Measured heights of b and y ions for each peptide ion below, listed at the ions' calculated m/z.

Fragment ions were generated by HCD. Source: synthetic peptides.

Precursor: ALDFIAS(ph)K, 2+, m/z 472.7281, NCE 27
```text
147.113(0.12) y1,
185.128(0.75) b2,
300.155(0.43) b3,
314.111(0.08) y2,
385.148(0.10) y3,
447.224(0.10) b4,
498.232(0.15) y4,
560.308(0.02) b5,
645.301(0.27) y5,
760.328(1.00) y6,
873.412(0.09) y7
```

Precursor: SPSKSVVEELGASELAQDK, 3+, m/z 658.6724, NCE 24
```text
147.113(0.09) y1,
262.140(0.09) y2,
390.198(0.09) y3,
407.719(0.09) b8++,
461.235(0.23) y4,
472.240(0.45) b9++,
516.272(0.09) y10++,
528.782(0.23) b10++,
557.293(0.23) b11++,
574.320(0.23) y5,
592.812(0.09) b12++,
636.328(0.09) b13++,
685.388(0.14) b7,
700.849(0.05) b14++,
703.362(0.23) y6,
790.394(0.50) y7,
814.430(0.09) b8,
861.431(0.23) y8,
918.453(1.00) y9,
943.473(0.55) b9,
1031.537(0.14) y10,
1056.557(0.09) b10,
1113.579(0.05) b11
```

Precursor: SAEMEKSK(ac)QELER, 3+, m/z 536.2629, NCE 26
```text
159.076(0.23) b2,
175.119(0.03) y1,
288.119(0.08) b3,
304.162(0.02) y2,
417.246(0.04) y3,
466.246(0.01) y7++,
530.293(0.12) y8++,
546.288(0.07) y4,
594.815(0.26) y9++,
660.335(0.62) y10++,
674.347(0.07) y5,
724.856(1.00) y11++,
760.375(0.10) y12++,
844.452(0.02) y6,
931.484(0.06) y7,
1059.579(0.02) y8
```

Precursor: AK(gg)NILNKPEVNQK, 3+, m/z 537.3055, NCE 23
```text
147.113(0.04) y1,
314.182(0.17) b2,
327.700(0.01) b5++,
357.693(0.19) y6++,
421.740(0.09) y7++,
428.225(0.06) b3,
448.769(0.08) b7++,
478.762(0.10) y8++,
488.283(0.03) y4,
497.296(0.02) b8++,
535.304(0.26) y9++,
541.309(0.14) b4,
561.817(0.02) b9++,
591.846(0.16) y10++,
617.325(0.03) y5,
648.867(1.00) y11++,
654.393(0.14) b5,
714.378(0.52) y6,
732.402(0.03) b12++,
768.436(0.09) b6,
769.936(0.06) y12++,
842.473(0.02) y7,
896.531(0.05) b7,
956.516(0.03) y8
```

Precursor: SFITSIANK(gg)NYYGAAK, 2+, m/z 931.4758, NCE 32
```text
147.113(0.12) y1,
218.150(0.20) y2,
235.108(1.00) b2,
289.187(0.09) y3,
346.208(0.35) y4,
348.192(0.33) b3,
449.239(0.22) b4,
509.272(0.36) y5,
536.271(0.06) b5,
571.783(0.04) y9++,
607.302(0.09) y10++,
663.844(0.04) y11++,
672.335(0.27) y6,
707.360(0.02) y12++,
757.884(0.07) y13++,
786.378(0.39) y7,
787.386(0.06) b13++,
814.426(0.02) y14++,
1028.516(0.28) y8,
1142.559(0.46) y9,
1213.596(0.99) y10,
1326.680(0.24) y11,
1413.712(0.33) y12,
1514.760(0.31) y13,
1627.844(0.04) y14
```

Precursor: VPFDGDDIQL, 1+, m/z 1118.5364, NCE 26
```text
197.128(0.08) b2,
260.160(0.09) y2,
344.197(0.05) b3,
459.224(0.14) b4,
631.272(0.23) b6,
660.320(0.05) y6,
746.299(0.78) b7,
775.347(0.11) y7,
859.383(1.00) b8,
922.415(0.08) y8,
987.442(0.72) b9,
1019.468(0.56) y9
```

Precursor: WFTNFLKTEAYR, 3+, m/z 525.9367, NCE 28
```text
175.119(0.05) y1,
320.158(0.03) y5++,
334.155(0.06) b2,
338.182(0.02) y2,
384.206(0.06) y6++,
409.219(0.11) y3,
440.748(0.02) y7++,
538.262(0.09) y4,
571.304(0.17) y9++,
621.828(0.92) y10++,
639.310(0.36) y5,
695.362(1.00) y11++,
767.405(0.19) y6,
880.489(0.08) y7,
1027.557(0.03) y8
```

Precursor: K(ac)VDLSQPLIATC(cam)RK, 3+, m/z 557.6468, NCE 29
```text
147.113(0.02) y1,
270.181(0.17) b2,
282.650(0.01) y4++,
318.168(0.03) y5++,
357.195(0.03) b6++,
374.710(0.06) y6++,
385.208(0.16) b3,
405.721(0.12) b7++,
431.252(0.01) y7++,
462.263(0.03) b8++,
463.245(0.04) y3,
479.779(0.38) y8++,
498.292(0.08) b4,
543.808(0.04) y9++,
564.292(0.15) y4,
585.324(0.05) b5,
587.324(0.18) y10++,
635.329(0.49) y5,
643.866(0.16) y11++,
701.380(1.00) y12++,
713.383(0.25) b6,
748.413(0.39) y6,
750.914(0.20) y13++,
810.436(0.02) b7,
861.497(0.07) y7,
923.520(0.04) b8,
958.550(0.44) y8,
1086.609(0.02) y9,
1173.641(0.02) y10
```

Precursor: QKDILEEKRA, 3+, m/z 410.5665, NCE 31
```text
187.629(0.06) y3++,
246.156(0.15) y2,
252.150(0.26) y4++,
316.672(0.09) y5++,
364.203(0.02) b6++,
372.188(0.08) b3,
373.214(0.42) y6++,
374.251(0.60) y3,
429.756(0.17) y7++,
485.272(0.14) b4,
487.269(0.48) y8++,
503.294(0.81) y4,
551.317(0.13) y9++,
570.822(0.01) b9++,
632.336(1.00) y5,
727.398(0.03) b6,
745.420(0.24) y6,
858.504(0.03) y7,
973.531(0.02) y8
```

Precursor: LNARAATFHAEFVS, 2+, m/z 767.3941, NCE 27
```text
205.118(0.01) y2,
352.187(0.01) y3,
491.764(0.22) b9++,
527.283(0.25) b10++,
591.804(0.87) b11++,
597.347(0.02) b6,
665.339(1.00) b12++,
689.325(0.03) y6,
698.394(0.02) b7,
714.873(0.49) b13++,
845.463(0.10) b8,
982.522(0.08) b9,
1053.559(0.03) b10,
1182.601(0.02) b11
```

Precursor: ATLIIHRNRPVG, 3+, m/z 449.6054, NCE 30
```text
173.092(0.10) b2,
349.706(0.01) y6++,
418.236(0.06) y7++,
474.778(0.30) y8++,
531.320(0.63) y9++,
542.305(0.01) y5,
587.862(1.00) y10++,
638.386(0.34) y11++
```